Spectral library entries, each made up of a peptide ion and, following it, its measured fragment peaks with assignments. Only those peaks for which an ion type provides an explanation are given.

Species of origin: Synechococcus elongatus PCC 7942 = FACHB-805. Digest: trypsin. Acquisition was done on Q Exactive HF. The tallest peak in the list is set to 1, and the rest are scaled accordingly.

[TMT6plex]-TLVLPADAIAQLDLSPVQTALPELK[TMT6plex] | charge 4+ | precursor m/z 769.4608
167.082[0.066] internal-SP-H2O,169.097[0.066] internal-PA
169.134[0.140] internal-PV-CO,185.092[0.074] internal-SP
197.129[0.139] internal-PV,199.108[0.097] internal-PE-CO
200.103[0.101] internal-AQ,201.124[0.069] internal-LS
212.103[0.090] internal-QT-H2O,214.155[0.134] internal-QL-CO
227.103[0.122] internal-PE,230.114[0.052] internal-QT
230.170[0.429] cleaved tag,242.150[0.075] internal-QL
243.134[0.057] internal-EL,284.124[0.500] internal-PAD
325.187[0.177] internal-PVQ,355.161[0.165] internal-PADA
358.231[0.212] y4++,376.276[0.563] y1
444.302[0.081] b2,489.360[0.292] y2
543.371[0.336] b3,618.403[0.124] y3
656.455[0.978] b4,715.455[1.000] y4
828.540[0.136] y5,899.578[0.062] y6
939.572[0.211] b7,1010.609[0.443] b8
1123.697[0.126] b9,1194.732[0.076] b10
Probability: 0.99